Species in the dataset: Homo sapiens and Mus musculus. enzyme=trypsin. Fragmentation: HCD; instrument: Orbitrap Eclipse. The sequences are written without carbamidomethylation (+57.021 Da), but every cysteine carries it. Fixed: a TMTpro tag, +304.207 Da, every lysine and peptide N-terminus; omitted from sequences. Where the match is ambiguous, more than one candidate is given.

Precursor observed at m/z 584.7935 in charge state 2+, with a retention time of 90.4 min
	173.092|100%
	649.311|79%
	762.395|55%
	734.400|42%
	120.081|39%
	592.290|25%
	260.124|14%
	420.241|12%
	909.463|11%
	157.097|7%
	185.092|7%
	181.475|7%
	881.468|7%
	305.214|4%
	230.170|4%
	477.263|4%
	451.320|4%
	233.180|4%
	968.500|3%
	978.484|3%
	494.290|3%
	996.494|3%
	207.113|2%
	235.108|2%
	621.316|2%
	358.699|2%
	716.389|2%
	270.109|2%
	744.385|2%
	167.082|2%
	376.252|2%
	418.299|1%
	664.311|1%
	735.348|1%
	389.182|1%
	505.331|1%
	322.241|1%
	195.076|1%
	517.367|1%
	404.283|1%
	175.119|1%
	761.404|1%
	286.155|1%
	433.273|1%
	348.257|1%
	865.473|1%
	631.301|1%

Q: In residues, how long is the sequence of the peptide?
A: A total of 9 residues.

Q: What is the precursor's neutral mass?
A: 1167.572 Da, from (m/z − 1.00728) × 2.

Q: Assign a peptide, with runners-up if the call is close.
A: DGDGIFSPG
Conf.: 99%
Other candidates: none in contention

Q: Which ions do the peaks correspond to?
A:
m/z 173.092: y2
m/z 649.311: b4
m/z 762.395: b5
m/z 734.400: a5
m/z 120.081: immonium F
m/z 592.290: b3
m/z 260.124: y3
m/z 420.241: b1
m/z 909.463: b6
m/z 157.097: int(SP-CO)
m/z 185.092: int(SP)
m/z 881.468: a6
m/z 305.214: intact tag
m/z 477.263: b2
m/z 968.500: a7
m/z 978.484: b7-H2O
m/z 996.494: b7
m/z 207.113: int(FS-CO)
m/z 235.108: int(FS)
m/z 621.316: a4
m/z 744.385: b5-H2O
m/z 167.082: int(SP-H2O)
m/z 389.182: y4-H2O
m/z 631.301: b4-H2O

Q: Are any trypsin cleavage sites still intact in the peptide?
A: Missed cleavages: none.